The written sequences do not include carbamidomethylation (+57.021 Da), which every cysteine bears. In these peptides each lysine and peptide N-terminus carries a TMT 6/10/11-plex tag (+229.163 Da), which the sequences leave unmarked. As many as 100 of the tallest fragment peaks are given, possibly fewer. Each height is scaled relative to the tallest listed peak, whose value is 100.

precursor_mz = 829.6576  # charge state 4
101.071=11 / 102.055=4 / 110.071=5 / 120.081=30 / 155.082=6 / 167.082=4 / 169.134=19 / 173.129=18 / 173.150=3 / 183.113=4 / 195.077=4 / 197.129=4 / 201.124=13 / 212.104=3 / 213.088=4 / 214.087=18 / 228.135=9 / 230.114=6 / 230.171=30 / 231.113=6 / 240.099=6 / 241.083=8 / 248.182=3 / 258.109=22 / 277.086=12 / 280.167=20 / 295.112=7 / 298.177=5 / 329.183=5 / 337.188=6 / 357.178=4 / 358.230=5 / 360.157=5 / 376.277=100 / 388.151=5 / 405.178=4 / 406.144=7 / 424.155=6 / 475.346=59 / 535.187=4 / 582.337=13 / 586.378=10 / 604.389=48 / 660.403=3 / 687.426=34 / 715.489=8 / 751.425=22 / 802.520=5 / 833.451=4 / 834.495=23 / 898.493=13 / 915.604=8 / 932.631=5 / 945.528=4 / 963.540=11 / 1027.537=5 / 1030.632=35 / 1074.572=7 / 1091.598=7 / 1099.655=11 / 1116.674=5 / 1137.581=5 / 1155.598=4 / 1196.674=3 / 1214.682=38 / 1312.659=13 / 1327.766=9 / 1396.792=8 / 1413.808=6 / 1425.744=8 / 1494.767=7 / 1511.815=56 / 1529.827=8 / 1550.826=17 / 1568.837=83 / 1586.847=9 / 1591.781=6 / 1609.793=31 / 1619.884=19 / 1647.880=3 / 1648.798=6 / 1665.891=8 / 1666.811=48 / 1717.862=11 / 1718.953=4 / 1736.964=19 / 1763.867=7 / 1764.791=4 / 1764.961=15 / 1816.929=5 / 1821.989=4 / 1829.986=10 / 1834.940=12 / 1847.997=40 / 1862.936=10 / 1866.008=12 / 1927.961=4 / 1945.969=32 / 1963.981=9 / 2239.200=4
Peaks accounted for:
y_1 +K 376.277
y_2 +V 475.346
y_3 +E 604.389
y_4 +M(ox) 751.425
y_5 +F 898.493
y_6 +E 1027.537
y_7 +Q 1155.598
b_1 +Q 358.230
b_2 +K 715.489
b_3 +S 802.520
b_4 +L 915.604
b_5 +D 1030.632
b_7 +S(ph)D 1312.659
b_8 +L 1425.744
b_11 +S(ph)DG 1764.791
y_3-H2O 586.378
y_4-CH4SO 687.426
y_5-CH4SO 834.495
y_6-CH4SO 963.540
y_7-CH4SO 1091.598
y_7-H2O 1137.581
b_6-H3PO4 1099.655
b_7-H3PO4 1214.682
b_8-H3PO4 1327.766
b_9-H3PO4 1494.767
b_10-H3PO4 1609.793
b_11-H3PO4 1666.811
b_12-H3PO4 1763.867
b_13-H3PO4 1862.936
b_14-H3PO4 1963.981
int(GP) 155.082
int(PV-CO) 169.134
int(SL-CO) 173.129
int(SL-H2O) 183.113
int(PV) 197.129
int(SL) 201.124
int(VQ) 228.135
int(QE-CO) 230.114
int(QE-H2O) 240.099
int(QE) 258.109
int(M(ox)E) 277.086
int(PVT-H2O) 280.167
int(FM(ox)) 295.112
int(PVT) 298.177
int(TVQ) 329.183
int(VQE) 357.178
int(QEF) 405.178
int(EFM(ox)-H2O) 406.144
int(EFM(ox)) 424.155
imm. Q 101.071
imm. E 102.055
imm. F 120.081
cleaved tag 230.171
Hits:
- QKSLDS(ph)DLS(ph)DGPVTVQEFM(ox)EVK, 0.95
Elemental formula: C129[13C]12H232N29[15N]3O52P2S
Precursor mass error: +0.3 ppm
Intensity explained: 62%
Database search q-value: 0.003
Protein's organism: Homo sapiens
Precursor neutral mass: 3314.601 Da

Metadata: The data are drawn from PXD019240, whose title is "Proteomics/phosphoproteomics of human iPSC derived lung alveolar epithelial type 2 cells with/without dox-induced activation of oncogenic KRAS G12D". The analysed material came from Homo sapiens. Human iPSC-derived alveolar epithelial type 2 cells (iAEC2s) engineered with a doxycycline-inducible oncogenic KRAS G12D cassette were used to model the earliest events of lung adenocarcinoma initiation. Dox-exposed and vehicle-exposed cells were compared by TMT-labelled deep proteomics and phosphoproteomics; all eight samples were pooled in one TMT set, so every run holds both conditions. Conditions of this sample: strain: iPSC line with NKX2-1 GFP and SFTPC tdTomato reporters; material: iPSC-derived alveolar epithelial type 2 cells; genotype: doxycycline-inducible KRAS G12D in AAVS1; extract: phosphopeptide enrichment; tmt mix: doxycycline vs vehicle. The proteins underwent trypsin digestion. Note that the instrument was Q Exactive HF-X. Fragment peaks have been charge-reduced to 1+ wherever their charge could be determined.